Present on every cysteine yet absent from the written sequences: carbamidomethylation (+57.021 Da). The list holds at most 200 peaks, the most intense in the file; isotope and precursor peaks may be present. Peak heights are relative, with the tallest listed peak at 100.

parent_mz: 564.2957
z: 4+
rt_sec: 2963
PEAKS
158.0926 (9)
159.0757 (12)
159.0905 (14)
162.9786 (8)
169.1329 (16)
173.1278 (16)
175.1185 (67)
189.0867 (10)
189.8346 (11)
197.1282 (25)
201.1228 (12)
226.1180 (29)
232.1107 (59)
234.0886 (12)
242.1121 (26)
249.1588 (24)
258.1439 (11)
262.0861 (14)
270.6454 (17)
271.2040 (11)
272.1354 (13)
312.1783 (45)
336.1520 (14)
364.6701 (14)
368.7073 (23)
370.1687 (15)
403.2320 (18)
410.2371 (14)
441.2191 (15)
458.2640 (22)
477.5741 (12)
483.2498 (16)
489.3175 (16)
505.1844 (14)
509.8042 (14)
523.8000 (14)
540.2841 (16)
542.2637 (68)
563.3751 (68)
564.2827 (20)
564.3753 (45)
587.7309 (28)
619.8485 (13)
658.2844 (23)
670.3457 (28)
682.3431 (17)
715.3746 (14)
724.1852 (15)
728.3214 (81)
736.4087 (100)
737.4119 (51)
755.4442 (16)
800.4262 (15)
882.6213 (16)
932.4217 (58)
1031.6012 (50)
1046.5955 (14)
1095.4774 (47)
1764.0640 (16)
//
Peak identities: 175.1185 [y(1)], 312.1783 [y(2)], 441.2191 [y(3)], 542.2637 [y(4)], 336.1520 [y(5)++], 728.3214 [y(6)], 364.6701 [y(6)++], 932.4217 [y(8)], 1095.4774 [y(9)], 201.1228 [b(2)], 458.2640 [b(4)], 755.4442 [b(7)], 1046.5955 [b(9)], 523.8000 [b(9)++], 158.0926 [y(1)-NH3], 173.1278 [a(2)]
Possible sequences:
1. ISTRLPSKYLYGFGETEHR (99%)
Molecular formula: C102H156N28O30 | Precursor mass error: -0.2 ppm | Bonds covered: 12 of 18 | Source protein: Maltase-glucoamylase (MGAM, O43451) | Protein positions: 1122-1140 | Organism: Homo sapiens | Precursor neutral mass: 2253.154 Da

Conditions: The material is from Homo sapiens. The sample: material: urine; method: MStern blot, Q Exactive, 75 min gradient, DDA. Digestion: trypsin. Peptide fragmentation: HCD.